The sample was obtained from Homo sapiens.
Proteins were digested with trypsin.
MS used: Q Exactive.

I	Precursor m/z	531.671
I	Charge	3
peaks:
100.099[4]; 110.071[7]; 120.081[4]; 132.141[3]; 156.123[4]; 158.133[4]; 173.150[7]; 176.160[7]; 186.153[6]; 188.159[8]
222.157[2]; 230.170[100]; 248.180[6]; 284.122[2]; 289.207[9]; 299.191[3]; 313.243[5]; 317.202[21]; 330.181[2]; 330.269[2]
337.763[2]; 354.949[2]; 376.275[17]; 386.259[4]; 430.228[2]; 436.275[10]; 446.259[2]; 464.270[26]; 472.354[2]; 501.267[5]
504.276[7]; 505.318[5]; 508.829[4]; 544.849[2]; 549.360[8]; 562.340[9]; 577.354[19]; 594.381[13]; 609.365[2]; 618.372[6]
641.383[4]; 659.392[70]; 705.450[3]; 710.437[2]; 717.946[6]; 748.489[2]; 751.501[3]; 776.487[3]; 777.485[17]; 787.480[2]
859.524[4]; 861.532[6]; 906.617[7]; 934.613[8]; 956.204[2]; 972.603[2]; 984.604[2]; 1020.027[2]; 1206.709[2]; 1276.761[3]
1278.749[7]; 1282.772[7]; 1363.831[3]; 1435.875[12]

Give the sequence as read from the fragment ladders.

Given a precursor m/z of 531.671 and a charge of 3+, the neutral mass equals 1591.991 Da.

We read the y series from the C-terminus, starting from water plus a proton (19.018):
y1 376.275: +357.257 = K(+229.16)
y2 505.318: +129.043 = E
y3 562.340: +57.022 = G
y4 659.392: +97.052 = P
Whole peptide (MH+) minus the last y ion: 933.61 = residues not identified by this step

b ions: N-terminus first, starting mass one proton (1.007):
b1 317.202: +316.195 = S with the terminal +229.16
b2 464.270: +147.068 = F
b3 577.354: +113.084 = L/I
b4 934.613: +357.259 = K(+229.16)

Peptide matched to the spectrum: (+229.16)-SFLK(+229.16)PGEK(+229.16), computed mass 1591.991 Da. Caveat: nothing in these steps tells L from I.

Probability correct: 99%
Fragment assignments: {"cleaved tag": 230.170, "y4": 659.392, "b2": 464.270, "b1": 317.202, "b3": 577.354, "y1": 376.275, "a2": 436.275, "y3": 562.340, "a1": 289.207, "b4": 934.613, "a3": 549.360, "a4": 906.617, "y2": 505.318, "y5++": 508.829, "imm F": 120.081, "y4-H2O": 641.383, "b2-H2O": 446.259, "int PGE": 284.122, "b7++": 609.365, "b6++": 544.849}